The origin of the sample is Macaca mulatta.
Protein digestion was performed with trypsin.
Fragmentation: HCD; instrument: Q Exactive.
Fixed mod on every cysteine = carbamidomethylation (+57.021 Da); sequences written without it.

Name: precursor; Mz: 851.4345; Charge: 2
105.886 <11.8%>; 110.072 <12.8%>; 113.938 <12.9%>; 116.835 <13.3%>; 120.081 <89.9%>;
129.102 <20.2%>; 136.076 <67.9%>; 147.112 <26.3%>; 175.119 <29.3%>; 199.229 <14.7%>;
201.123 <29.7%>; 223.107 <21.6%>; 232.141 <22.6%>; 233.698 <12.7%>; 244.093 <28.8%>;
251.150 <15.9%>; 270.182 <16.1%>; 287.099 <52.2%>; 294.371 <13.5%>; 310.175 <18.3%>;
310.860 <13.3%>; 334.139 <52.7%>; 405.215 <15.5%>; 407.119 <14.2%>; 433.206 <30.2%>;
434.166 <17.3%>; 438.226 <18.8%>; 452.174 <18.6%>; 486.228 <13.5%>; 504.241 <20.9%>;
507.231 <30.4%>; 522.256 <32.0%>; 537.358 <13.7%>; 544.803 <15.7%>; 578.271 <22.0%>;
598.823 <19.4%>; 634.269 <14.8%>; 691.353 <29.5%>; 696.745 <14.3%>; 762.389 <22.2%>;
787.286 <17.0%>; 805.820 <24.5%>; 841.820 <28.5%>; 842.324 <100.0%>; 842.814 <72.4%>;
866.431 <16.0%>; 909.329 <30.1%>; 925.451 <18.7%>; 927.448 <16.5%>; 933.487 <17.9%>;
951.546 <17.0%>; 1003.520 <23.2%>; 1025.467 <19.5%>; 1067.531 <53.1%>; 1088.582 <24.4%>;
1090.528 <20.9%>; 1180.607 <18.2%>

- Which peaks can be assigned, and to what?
  immonium Y: 136.076
y10: 1067.531
b3-H2O: 334.139
b5: 522.256
y4: 507.231
b4-H2O: 433.206
y6: 691.353
y1: 175.119
y2: 232.141
y7: 762.389
y5: 578.271
a2: 223.107
b5-H2O: 504.241
y8: 925.451
y11: 1180.607

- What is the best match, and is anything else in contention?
  SYTVAIAAYALAQM(ox)GR 99%

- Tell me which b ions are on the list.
  b5.

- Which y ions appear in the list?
  y1, y2, y4, y5, y6, y7, y8, y10 and y11.

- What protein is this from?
  Complement C3 (C3, H9EXI6), residues 1186 to 1201; it is shared, with other genes numbering 1.